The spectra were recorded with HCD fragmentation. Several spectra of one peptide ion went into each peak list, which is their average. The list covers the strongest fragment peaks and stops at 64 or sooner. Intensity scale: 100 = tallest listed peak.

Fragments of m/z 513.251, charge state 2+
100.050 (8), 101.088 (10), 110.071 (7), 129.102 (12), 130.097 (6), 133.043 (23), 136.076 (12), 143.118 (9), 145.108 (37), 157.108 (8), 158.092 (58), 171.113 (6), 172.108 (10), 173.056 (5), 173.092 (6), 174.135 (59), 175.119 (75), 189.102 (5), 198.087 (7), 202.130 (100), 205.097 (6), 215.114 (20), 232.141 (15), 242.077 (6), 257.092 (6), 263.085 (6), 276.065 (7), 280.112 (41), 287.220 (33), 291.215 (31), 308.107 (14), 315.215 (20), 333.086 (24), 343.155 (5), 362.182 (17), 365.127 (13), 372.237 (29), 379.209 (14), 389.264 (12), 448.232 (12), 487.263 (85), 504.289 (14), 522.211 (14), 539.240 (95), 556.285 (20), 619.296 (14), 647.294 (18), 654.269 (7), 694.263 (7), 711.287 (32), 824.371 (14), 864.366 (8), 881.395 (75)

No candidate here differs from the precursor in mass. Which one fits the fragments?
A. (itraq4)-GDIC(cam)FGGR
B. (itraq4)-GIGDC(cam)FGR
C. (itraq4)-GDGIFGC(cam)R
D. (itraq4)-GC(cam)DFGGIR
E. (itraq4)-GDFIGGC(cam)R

B

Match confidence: secure
Labelled peaks: b1 at 202.130, y4 at 539.240, b4 at 487.263, y1 at 175.119, a1 at 174.135, y1-NH3 at 158.092, C(cam)F-CO internal at 280.112, cleaved tag at 145.108, a2 at 287.220, y6 at 711.287, b3 at 372.237, GDC(cam) internal at 333.086, immonium C(cam) at 133.043, y2-NH3 at 215.114, b2 at 315.215, b5 at 647.294, y3-NH3 at 362.182, y2 at 232.141, y3 at 379.209, y4-NH3 at 522.211, y7 at 824.371, C(cam)F internal at 308.107, a5 at 619.296, C(cam)FG internal at 365.127, IG-CO internal at 143.118, y1-H2O at 157.108, DC(cam) internal at 276.065, y5 at 654.269, y6-NH3 at 694.263, IG internal at 171.113, FG internal at 205.097, GD internal at 173.056